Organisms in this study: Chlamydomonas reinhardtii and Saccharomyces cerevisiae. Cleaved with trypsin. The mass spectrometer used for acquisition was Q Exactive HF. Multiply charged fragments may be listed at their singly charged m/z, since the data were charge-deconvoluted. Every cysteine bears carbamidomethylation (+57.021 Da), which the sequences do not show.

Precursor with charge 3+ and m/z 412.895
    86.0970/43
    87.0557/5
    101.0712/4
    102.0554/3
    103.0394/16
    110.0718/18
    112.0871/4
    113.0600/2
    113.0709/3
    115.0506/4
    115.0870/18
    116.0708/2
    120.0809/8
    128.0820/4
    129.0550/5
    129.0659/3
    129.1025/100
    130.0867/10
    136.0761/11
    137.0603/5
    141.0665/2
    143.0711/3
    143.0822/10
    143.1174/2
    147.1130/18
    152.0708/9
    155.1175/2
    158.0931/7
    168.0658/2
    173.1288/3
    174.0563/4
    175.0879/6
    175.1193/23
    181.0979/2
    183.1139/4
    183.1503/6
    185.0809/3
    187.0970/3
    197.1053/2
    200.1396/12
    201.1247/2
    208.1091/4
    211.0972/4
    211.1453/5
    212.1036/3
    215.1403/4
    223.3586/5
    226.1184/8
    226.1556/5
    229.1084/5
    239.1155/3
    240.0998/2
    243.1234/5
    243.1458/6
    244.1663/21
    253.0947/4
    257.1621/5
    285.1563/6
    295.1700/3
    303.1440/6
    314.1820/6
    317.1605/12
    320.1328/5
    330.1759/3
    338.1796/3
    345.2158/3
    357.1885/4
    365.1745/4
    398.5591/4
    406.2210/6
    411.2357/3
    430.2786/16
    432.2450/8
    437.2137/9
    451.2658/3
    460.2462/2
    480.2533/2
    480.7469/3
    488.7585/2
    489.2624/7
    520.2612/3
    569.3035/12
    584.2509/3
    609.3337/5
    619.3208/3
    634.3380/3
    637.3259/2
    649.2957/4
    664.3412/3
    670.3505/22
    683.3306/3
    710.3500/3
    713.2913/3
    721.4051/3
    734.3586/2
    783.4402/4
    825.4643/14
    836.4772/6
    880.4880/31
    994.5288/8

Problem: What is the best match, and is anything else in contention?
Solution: (carb)-AKNPLTHSTPK
Certainty: good

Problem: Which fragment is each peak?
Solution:
  86.0970 immonium L/I
  87.0557 a1
  110.0718 immonium H
  113.0709 b2-H2O^2
  115.0506 b1
  129.1025 y1-H2O
  130.0867 y1-NH3
  147.1130 y1
  226.1184 b2-NH3
  226.1556 y2-H2O
  243.1458 b2
  244.1663 y2
  285.1563 y5^2
  345.2158 y3
  357.1885 b3
  432.2450 y4
  437.2137 b4-NH3
  488.7585 y9-H2O^2
  489.2624 y9-NH3^2
  569.3035 y5
  670.3505 y6
  783.4402 y7
  880.4880 y8
  994.5288 y9

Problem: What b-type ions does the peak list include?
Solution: b1, b2 and b3.

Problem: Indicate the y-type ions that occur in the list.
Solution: y1, y2, y3, y4, y5, y6, y7, y8 and y9.

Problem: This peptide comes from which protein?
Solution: Large ribosomal subunit protein eL8B (RPL8B, P29453, Saccharomyces cerevisiae), residues 22 to 32.

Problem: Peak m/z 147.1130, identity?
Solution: m/z 147.1130, ion y1, the last residue (K), charge 1+.